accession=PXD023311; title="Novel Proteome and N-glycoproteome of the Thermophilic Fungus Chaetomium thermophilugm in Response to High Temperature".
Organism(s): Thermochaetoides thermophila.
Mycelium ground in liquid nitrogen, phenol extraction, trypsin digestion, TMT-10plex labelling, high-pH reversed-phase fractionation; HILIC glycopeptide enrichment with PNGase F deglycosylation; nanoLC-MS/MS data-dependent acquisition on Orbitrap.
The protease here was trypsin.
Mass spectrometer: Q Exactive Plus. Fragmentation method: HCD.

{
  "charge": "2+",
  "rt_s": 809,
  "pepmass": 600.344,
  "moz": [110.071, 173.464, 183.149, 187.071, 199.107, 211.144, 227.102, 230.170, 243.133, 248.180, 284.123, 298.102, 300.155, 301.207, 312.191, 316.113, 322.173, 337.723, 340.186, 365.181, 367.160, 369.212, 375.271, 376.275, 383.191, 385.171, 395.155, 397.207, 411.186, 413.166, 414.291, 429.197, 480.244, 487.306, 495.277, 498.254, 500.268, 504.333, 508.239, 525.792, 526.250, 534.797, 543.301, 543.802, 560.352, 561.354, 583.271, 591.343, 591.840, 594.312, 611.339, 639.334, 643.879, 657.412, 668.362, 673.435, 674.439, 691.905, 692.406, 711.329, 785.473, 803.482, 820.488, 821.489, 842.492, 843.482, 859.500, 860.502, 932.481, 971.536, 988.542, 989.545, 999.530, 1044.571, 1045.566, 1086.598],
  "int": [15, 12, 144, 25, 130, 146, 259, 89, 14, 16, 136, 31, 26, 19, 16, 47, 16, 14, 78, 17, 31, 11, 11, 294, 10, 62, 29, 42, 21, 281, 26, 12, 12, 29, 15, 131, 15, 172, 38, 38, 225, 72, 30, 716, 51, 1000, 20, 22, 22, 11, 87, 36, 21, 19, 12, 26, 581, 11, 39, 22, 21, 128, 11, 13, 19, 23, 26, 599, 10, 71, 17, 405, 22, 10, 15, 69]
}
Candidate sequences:
1) LPEGELGQK[TMT6plex] | 99%
Elemental formula: C50[13C]4H91N12[15N]O17 | Intensity explained: 90% | Cleavages seen: 8 of 8 | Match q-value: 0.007 | Source protein: Eukaryotic translation initiation factor 5A (CTHT_0029800, G0S8G5) | Residues: 119-127
Matched peaks:
183.149  a2
187.071  int EG
199.107  int PE-28
211.144  b2
227.102  int PE
230.170  whole tag
243.133  int EL
284.123  int PEG
298.102  int EGE-18
300.155  int GEL
312.191  a3
316.113  int EGE
322.173  b3-18
337.723  y4(2+)
340.186  b3
369.212  a4
376.275  y1
397.207  b4
413.166  int PEGE
429.197  int EGEL
487.306  y2-17
495.277  y7(2+)
498.254  a5
504.333  y2
508.239  b5-18
526.250  b5
534.797  y8-18(2+)
543.802  y8(2+)
561.354  y3
583.271  int PEGELG
591.343  precursor-18(2+)
591.840  precursor-18(2+) isotope
611.339  a6
639.334  b6
657.412  y4-17
674.439  y4
785.473  y5-18
803.482  y5
842.492  y6-18
843.482  y6-17
860.502  y6
971.536  y7-18
989.545  y7
1086.598  y8